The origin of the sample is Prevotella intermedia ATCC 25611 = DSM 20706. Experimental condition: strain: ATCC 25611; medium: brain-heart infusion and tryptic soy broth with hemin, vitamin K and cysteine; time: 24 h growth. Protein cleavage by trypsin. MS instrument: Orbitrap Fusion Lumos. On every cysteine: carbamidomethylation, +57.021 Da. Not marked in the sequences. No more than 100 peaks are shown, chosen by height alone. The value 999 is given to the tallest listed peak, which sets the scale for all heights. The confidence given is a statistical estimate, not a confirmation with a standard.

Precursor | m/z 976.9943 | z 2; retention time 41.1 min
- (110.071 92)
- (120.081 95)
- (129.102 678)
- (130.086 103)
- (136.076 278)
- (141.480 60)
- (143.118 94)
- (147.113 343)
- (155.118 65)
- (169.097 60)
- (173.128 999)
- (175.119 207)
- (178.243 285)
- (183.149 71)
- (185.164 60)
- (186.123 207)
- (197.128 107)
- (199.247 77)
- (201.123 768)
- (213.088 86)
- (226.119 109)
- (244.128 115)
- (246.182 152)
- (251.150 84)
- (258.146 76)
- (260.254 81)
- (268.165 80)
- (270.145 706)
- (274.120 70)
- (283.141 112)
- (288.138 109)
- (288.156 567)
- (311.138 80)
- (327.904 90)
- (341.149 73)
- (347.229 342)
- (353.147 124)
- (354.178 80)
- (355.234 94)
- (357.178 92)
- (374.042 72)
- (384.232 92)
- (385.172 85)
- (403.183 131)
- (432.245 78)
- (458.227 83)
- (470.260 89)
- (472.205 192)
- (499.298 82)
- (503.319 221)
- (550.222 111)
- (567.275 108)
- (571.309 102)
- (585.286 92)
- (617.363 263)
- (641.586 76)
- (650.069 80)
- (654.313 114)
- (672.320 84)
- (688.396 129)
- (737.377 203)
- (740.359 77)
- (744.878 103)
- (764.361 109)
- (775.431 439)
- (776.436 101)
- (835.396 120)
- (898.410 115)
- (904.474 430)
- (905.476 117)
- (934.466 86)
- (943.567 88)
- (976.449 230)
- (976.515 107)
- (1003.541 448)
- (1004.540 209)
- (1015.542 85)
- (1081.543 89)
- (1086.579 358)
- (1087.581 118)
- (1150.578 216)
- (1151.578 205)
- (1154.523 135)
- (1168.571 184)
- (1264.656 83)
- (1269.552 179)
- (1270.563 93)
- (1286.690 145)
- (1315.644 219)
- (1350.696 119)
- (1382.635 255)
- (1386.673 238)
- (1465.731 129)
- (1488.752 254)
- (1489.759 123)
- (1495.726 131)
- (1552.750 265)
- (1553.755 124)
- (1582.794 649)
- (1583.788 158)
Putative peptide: TVSISDSLM(ox)VESANGVTVK (prob. 99%)
Modifications: oxidation on M9; Mass error: -1.6 ppm; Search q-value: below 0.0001; Measured neutral mass: 1951.974 Da
Peak annotations:
- 147.113: y1
- 246.182: y2
- 347.229: y3
- 503.319: y5
- 617.363: y6
- 688.396: y7
- 775.431: y8
- 904.474: y9
- 1003.541: y10
- 1150.578: y11
- 1350.696: y13
- 1465.731: y14
- 1552.750: y15
- 201.123: b2
- 288.156: b3
- 129.102: y1-H2O
- 130.086: y1-NH3
- 1086.579: y11-CH4SO
- 567.275: y11-NH3++
- 1286.690: y13-CH4SO
- 1488.752: y15-CH4SO
- 270.145: b3-H2O
- 470.260: b5-H2O
- 585.286: b6-H2O
- 672.320: b7-H2O
- 1386.673: b14-CH4SO
- 173.128: a2
- 258.146: internal-GVT
- 403.183: internal-SISD
- 776.436: y8 M+1
- 905.476: y9 M+1
- 1004.540: y10 M+1
- 1087.581: y11-CH4SO M+1
- 1151.578: y11 M+1
- 1489.759: y15-CH4SO M+1
- 1553.755: y15 M+1